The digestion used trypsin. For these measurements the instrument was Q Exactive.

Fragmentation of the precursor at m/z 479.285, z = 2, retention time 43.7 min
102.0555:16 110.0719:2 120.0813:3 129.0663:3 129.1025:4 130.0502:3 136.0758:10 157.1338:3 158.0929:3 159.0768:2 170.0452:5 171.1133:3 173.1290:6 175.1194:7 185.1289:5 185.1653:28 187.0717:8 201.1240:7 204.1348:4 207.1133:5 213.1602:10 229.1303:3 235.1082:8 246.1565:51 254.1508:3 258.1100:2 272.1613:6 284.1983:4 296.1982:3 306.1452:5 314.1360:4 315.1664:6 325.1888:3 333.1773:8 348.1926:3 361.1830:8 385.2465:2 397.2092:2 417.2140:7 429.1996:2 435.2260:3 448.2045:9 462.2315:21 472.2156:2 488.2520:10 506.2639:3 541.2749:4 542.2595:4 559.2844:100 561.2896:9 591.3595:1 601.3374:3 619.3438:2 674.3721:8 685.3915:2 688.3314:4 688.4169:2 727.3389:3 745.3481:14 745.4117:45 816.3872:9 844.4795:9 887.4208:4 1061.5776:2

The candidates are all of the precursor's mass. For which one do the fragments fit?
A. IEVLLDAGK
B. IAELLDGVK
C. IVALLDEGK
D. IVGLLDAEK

Option C, IVALLDEGK. Match counts for b and y ions: 2 for A, 2 for B, 9 for C and 3 for D.

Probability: 99%
Identified fragments: 102.0555 imm. E, 129.1025 y1-H2O+, 185.1653 a2+, 204.1348 y2+, 213.1602 b2+, 284.1983 b3+, 315.1664 y3-H2O+, 333.1773 y3+, 448.2045 y4+, 561.2896 y5+, 674.3721 y6+, 745.4117 y7+, 844.4795 y8+
Looks chimeric with: ISLAYAAGEPTDAR, 3+, precursor 478.91. Ions: 175.1194 y1+, 201.1240 b2+, 246.1565 y2+, 361.1830 y3+, 385.2465 b4+, 462.2315 y4+, 559.2844 y5+, 619.3438 b6+, 688.3314 y6+, 745.3481 y7+, 816.3872 y8+, 887.4208 y9+